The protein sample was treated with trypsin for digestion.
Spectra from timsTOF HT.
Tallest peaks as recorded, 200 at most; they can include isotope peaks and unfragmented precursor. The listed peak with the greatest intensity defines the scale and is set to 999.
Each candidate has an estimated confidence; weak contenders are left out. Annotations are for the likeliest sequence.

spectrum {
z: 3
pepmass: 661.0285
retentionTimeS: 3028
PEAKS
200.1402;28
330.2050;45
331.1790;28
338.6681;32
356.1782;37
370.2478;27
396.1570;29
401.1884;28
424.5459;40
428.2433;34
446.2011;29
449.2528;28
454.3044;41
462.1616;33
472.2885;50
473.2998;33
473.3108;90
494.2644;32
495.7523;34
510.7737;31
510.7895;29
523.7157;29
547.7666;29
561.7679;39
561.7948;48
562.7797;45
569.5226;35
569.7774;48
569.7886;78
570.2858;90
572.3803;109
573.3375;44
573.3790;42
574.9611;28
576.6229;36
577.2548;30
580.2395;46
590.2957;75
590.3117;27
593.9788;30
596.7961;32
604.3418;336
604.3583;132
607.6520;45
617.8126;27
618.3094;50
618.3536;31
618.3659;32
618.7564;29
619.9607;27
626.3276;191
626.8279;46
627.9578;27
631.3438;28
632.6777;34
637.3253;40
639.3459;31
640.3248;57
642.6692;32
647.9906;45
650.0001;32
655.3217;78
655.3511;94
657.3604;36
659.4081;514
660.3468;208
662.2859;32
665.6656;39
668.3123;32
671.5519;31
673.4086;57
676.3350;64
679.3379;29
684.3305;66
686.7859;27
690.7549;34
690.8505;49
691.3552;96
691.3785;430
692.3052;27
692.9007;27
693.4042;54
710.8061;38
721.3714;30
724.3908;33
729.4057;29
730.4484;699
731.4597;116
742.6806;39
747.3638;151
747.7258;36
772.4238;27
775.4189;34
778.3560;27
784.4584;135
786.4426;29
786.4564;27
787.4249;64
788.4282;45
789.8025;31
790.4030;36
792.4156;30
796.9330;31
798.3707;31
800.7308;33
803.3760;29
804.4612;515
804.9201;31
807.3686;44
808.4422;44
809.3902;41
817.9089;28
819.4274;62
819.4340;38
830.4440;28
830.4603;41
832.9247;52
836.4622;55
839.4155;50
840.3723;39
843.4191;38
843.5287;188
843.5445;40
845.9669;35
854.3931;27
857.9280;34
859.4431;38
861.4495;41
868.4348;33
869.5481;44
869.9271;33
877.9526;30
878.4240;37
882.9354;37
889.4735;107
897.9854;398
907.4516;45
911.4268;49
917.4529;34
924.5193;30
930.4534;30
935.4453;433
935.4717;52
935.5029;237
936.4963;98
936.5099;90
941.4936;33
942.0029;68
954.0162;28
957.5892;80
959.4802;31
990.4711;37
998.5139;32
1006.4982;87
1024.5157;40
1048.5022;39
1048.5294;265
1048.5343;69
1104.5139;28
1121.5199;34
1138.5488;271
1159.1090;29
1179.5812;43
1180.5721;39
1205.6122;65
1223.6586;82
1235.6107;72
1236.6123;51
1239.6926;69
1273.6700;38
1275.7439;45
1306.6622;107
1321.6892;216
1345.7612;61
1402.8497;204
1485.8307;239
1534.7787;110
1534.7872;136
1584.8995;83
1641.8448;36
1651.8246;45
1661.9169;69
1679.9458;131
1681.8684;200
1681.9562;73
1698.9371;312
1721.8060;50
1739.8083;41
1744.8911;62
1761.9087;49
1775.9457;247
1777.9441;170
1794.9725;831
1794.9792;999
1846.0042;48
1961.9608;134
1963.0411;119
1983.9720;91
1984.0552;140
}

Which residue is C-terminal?
It is lysine (K).

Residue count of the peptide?
Number of residues: 19.

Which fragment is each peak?
330.2050: y(7)²⁺
473.3108: y(5)
569.7774: b(10)²⁺
572.3803: y(6)
573.3790: y(6) M+1
617.8126: b(11)-NH3²⁺
626.3276: b(11)²⁺
626.8279: b(11)²⁺ M+1
655.3511: parent-NH3³⁺
659.4081: y(7)
693.4042: y(14)-NH3²⁺
730.4484: y(8)
843.5287: y(9)
854.3931: b(7)
859.4431: b(17)-H2O²⁺
889.4735: y(17)-NH3²⁺
897.9854: y(17)²⁺
911.4268: b(8)
957.5892: y(10)
1006.4982: b(9)-H2O
1024.5157: b(9)
1121.5199: b(10)-NH3
1138.5488: b(10)
1402.8497: y(14)
1661.9169: y(16)-H2O
1679.9458: y(16)
1777.9441: y(17)-NH3
1794.9725: y(17)

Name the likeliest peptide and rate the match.
SVDNYKFGLNLASVGLGVK
ID confidence: near certain
Probably mixed in: TSIFDKDAGIMLSPNFVK (3+), giving y(5) 604.3418, y(6) 691.3785, y(7) 804.4612, b(8) 878.4240, b(9) 935.4453, y(8) 935.5029, b(10) 1048.5294, y(14) 1534.7872, y(15) 1681.8684